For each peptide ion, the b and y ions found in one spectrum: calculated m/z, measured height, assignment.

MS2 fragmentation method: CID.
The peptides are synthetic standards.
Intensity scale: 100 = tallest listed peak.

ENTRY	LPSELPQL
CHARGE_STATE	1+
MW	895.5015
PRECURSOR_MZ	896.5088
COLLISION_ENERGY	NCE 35
#m/z	I	annotation
357.2133	65	y3
427.2187	38	b4
470.2973	11	y4
540.3028	100	b5
637.3555	6	b6
765.4141	28	b7
783.4247	12	y7
//

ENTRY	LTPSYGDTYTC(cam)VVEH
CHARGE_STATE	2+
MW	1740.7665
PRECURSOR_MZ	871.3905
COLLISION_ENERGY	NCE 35
#m/z	I	annotation
285.1194	1	y2
384.1878	4	y3
483.2562	2	y4
562.2871	3	b5
643.2868	6	y5
672.2823	4	y11^2+
715.7983	3	y12^2+
734.3356	2	b7
744.3345	11	y6
764.3246	100	y13^2+
814.8485	9	y14^2+
835.3832	2	b8
907.3978	10	y7
998.4465	3	b9
1008.4455	15	y8
1099.4943	2	b10
1123.4724	8	y9
1180.4939	31	y10
1259.5249	1	b11
1343.5573	10	y11
1358.5933	3	b12
1430.5892	4	y12
1457.6617	2	b13
1527.6421	10	y13
1586.7043	2	b14
//

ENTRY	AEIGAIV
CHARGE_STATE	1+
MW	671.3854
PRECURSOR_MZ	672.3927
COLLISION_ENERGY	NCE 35
#m/z	I	annotation
314.1711	3	b3
359.2289	2	y4
371.1925	2	b4
442.2296	28	b5
472.3130	17	y5
555.3137	100	b6
601.3555	1	y6
//

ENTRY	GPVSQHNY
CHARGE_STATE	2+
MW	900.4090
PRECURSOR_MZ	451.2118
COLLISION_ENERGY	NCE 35
#m/z	I	annotation
155.0815	13	b2
182.0812	5	y1
254.1499	14	b3
296.1241	3	y2
341.1819	4	b4
360.6748	12	b7^2+
374.1747	4	y6^2+
422.7010	4	y7^2+
469.2405	1	b5
561.2416	6	y4
606.2994	5	b6
648.2736	100	y5
720.3423	8	b7
747.3420	14	y6
//

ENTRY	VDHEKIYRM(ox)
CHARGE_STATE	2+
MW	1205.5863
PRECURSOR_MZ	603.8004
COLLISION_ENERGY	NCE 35
#m/z	I	annotation
322.1544	3	y2
352.1616	9	b3
481.2041	16	b4
485.2177	15	y3
496.7527	100	y7^2+
521.2775	36	b8^2+
554.2662	17	y8^2+
598.3018	8	y4
609.2991	1	b5
722.3832	7	b6
726.3967	20	y5
855.4393	11	y6
885.4465	2	b7
1041.5476	2	b8
//

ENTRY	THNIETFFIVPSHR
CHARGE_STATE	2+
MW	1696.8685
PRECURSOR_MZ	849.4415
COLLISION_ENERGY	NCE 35
#m/z	I	annotation
239.1139	2	b2
312.1779	2	y2
353.1568	8	b3
399.2099	3	y3
466.2408	10	b4
495.7376	3	b8^2+
496.2627	96	y4
595.2834	59	b5
601.8138	3	b10^2+
616.8248	2	y10^2+
650.3402	2	b11^2+
673.3668	3	y11^2+
693.8563	2	b12^2+
696.3311	8	b6
708.4152	18	y6
730.3882	12	y12^2+
762.3857	4	b13^2+
798.9177	7	y13^2+
843.3995	1	b7
855.4835	25	y7
990.4680	21	b8
1002.5519	23	y8
1103.5520	81	b9
1202.6205	100	b10
1232.6422	43	y10
1345.7263	16	y11
1459.7692	30	y12
1523.7642	6	b13
//

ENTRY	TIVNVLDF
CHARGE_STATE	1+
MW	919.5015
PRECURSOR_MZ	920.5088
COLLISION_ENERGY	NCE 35
#m/z	I	annotation
281.1132	3	y2
314.2074	2	b3
394.1973	3	y3
428.2504	4	b4
493.2657	2	y4
527.3188	38	b5
607.3086	13	y5
640.4028	28	b6
706.3770	17	y6
755.4298	100	b7
819.4611	2	y7
//

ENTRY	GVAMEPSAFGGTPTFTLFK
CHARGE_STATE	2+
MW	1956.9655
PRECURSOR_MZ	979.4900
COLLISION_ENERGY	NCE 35
#m/z	I	annotation
294.1812	2	y2
359.1747	3	b4
407.2653	3	y3
488.2173	18	b5
508.3130	5	y4
585.2701	2	b6
655.3813	3	y5
672.3021	4	b7
735.8850	51	y14^2+
743.3392	16	b8
756.4291	2	y6
800.4063	15	y15^2+
853.4818	33	y7
865.9266	5	y16^2+
890.4077	28	b9
901.4451	13	y17^2+
947.4291	19	b10
950.9793	2	y18^2+
954.5295	8	y8
1004.4506	4	b11
1011.5510	15	y9
1068.5724	54	y10
1105.4983	14	b12
1202.5510	1	b13
1215.6409	33	y11
1286.6780	7	y12
1303.5988	2	b14
1373.7100	3	y13
1450.6671	3	b15
1470.7627	100	y14
1551.7148	4	b16
1599.8053	8	y15
1664.7988	3	b17
1811.8673	3	b18
//

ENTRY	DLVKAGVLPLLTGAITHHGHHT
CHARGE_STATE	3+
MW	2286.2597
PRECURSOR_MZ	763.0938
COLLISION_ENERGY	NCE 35
#m/z	I	annotation
228.6445	2	b4^2+
229.1183	5	b2
257.1244	5	y2
328.1867	8	b3
394.1833	2	y3
413.6888	2	y7^2+
447.2764	3	b9^2+
451.2048	5	y4
456.2816	14	b4
470.2308	3	y8^2+
503.8184	2	b10^2+
527.3188	17	b5
534.2601	3	y10^2+
560.3604	3	b11^2+
584.3402	6	b6
588.2637	14	y5
610.8843	3	b12^2+
639.3950	3	b13^2+
641.3260	5	y12^2+
674.9136	2	b14^2+
683.4086	6	b7
697.8680	5	y13^2+
725.3226	29	y6
731.4556	8	b15^2+
746.3944	40	y14^2+
781.9794	3	b16^2+
796.4927	11	b8
802.9364	21	y15^2+
826.3703	14	y7
850.5089	11	b17^2+
852.4706	14	y16^2+
880.9814	84	y17^2+
893.5455	3	b9
916.4999	100	y18^2+
919.0383	14	b18^2+
939.4543	8	y8
947.5491	6	b19^2+
980.5474	40	y19^2+
1006.6295	11	b10
1010.4915	3	y9
1016.0786	30	b20^2+
1030.0817	6	y20^2+
1067.5129	10	y10
1119.7136	3	b11
1168.5607	8	y11
1281.6447	2	y12
1348.8198	2	b14
1491.7815	2	y14
//

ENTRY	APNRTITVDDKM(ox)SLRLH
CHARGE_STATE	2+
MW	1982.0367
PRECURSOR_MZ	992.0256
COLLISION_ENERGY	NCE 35
#m/z	I	annotation
439.2412	3	b4
538.3460	1	y4
625.3780	4	y5
722.3848	1	y12^2+
772.9087	1	y13^2+
850.9592	4	y14^2+
853.4890	3	b8
857.9489	10	b15^2+
900.5084	70	y7
907.9807	11	y15^2+
914.4909	31	b16^2+
956.5071	6	y16^2+
968.5160	91	b9
1015.5353	49	y8
1083.5430	100	b10
1130.5623	4	y9
1211.6378	3	b11
1330.6783	3	y11
1544.8101	3	y13
//

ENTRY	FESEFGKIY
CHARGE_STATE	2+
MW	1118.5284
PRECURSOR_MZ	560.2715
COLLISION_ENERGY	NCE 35
#m/z	I	annotation
182.0812	27	y1
277.1183	50	b2
295.1652	14	y2
364.1503	9	b3
413.1925	9	b7^2+
422.2160	1	y7^2+
423.2602	4	y3
469.7346	8	b8^2+
480.2816	26	y4
493.1929	10	b4
627.3501	30	y5
640.2613	9	b5
697.2828	3	b6
756.3926	10	y6
825.3777	33	b7
843.4247	100	y7
938.4618	95	b8
972.4673	3	y8
//

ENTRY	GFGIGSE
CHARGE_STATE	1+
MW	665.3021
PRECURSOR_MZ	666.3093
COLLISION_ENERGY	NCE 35
#m/z	I	annotation
205.0972	6	b2
235.0925	6	y2
262.1186	33	b3
292.1139	13	y3
375.2027	78	b4
405.1980	38	y4
432.2242	48	b5
462.2195	100	y5
519.2562	59	b6
609.2878	5	y6
//

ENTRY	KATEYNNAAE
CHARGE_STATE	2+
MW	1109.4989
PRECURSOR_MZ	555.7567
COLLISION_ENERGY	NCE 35
#m/z	I	annotation
219.0975	19	y2
290.1347	2	y3
301.1870	3	b3
404.1776	3	y4
411.1931	3	b7^2+
430.2296	8	b4
446.7116	27	b8^2+
482.2302	49	b9^2+
518.2205	8	y5
593.2930	10	b5
681.2839	7	y6
707.3359	6	b6
810.3264	3	y7
821.3788	7	b7
892.4159	62	b8
911.3741	2	y8
963.4531	100	b9
//

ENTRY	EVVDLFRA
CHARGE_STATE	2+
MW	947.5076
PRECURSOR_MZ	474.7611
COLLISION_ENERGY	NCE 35
#m/z	I	annotation
229.1183	12	b2
246.1561	45	y2
311.1714	4	y5^2+
328.1867	7	b3
360.7056	44	y6^2+
393.2245	100	y3
410.2398	4	y7^2+
430.2372	16	b7^2+
443.2137	2	b4
506.3085	28	y4
556.2977	5	b5
621.3355	58	y5
703.3661	3	b6
720.4039	30	y6
//